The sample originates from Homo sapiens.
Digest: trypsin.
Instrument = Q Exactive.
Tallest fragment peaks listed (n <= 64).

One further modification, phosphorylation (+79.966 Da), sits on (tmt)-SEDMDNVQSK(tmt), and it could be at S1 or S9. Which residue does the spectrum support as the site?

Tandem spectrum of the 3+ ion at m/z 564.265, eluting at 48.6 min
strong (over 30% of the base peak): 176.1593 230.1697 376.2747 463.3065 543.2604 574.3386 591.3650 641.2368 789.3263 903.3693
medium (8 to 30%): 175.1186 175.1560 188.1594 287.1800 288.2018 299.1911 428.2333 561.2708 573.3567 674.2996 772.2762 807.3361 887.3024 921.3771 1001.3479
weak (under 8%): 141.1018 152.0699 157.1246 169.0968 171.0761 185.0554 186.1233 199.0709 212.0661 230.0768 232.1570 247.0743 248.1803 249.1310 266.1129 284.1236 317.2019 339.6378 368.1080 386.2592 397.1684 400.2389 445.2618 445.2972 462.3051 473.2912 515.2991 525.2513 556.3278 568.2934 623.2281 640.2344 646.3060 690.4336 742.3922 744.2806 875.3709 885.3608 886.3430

With the modification on S1 there is a fit to y2 at 463.3065, y3 at 591.3650 and b3 at 641.2368; with it on S9 there is not. The modified residue is S1: (tmt)-S(ph)EDMDNVQSK(tmt).

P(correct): 0.99
Marked peaks:
230.0768 int DN
230.1697 tag ion
232.1570 y2++
247.0743 int DM
287.1800 y3-H2O++
376.2747 y1
397.1684 b1
428.2333 b2-H3PO4
445.2972 y2-H2O
463.3065 y2
543.2604 b3-H3PO4
573.3567 y3-H2O
574.3386 y3-NH3
591.3650 y3
623.2281 b3-H2O
641.2368 b3
674.2996 b4-H3PO4
690.4336 y4
744.2806 a4
772.2762 b4
789.3263 b5-H3PO4
887.3024 b5
903.3693 b6-H3PO4
1001.3479 b6